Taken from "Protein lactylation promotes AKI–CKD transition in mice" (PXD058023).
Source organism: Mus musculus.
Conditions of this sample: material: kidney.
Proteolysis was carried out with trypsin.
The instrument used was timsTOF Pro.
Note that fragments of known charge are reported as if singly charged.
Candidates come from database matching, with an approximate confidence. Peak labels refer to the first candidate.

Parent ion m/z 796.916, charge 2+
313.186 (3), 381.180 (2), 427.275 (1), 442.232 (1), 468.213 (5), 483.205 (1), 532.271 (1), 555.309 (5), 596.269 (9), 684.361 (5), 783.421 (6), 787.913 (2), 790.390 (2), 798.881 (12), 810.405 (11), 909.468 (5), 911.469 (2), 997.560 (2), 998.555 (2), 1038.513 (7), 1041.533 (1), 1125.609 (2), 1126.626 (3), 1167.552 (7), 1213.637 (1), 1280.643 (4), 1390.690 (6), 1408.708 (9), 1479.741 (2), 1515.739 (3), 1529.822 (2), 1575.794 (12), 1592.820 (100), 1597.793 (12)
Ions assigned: 1592.82 -> precursor+, 810.41 -> y6+, 1408.71 -> y11+, 596.27 -> y5+, 1038.51 -> y8+, 1167.55 -> y9+, 783.42 -> b7+, 1390.69 -> y11-H2O+, 684.36 -> b6+, 555.31 -> b5+, 909.47 -> y7+, 468.21 -> y4+, 1280.64 -> y10+, 313.19 -> b3+, 381.18 -> y3+, 787.91 -> precursor-H2O++, 1479.74 -> y12+, 998.56 -> b8+ M+1, 997.56 -> b8+, 1125.61 -> b9+, 532.27 -> y5-CH4SO+, 442.23 -> AQLE internal
Leading candidate: IAQLEEVK(hib)QSSM(ox)K (confidence 90%)
Share of listed intensity explained: 79%
Bonds covered: 10 of 12
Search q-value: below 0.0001
Protein's organism: Mus musculus
Observed mass: 1591.817 Da
Order not fixed by the main ion series: S11-K13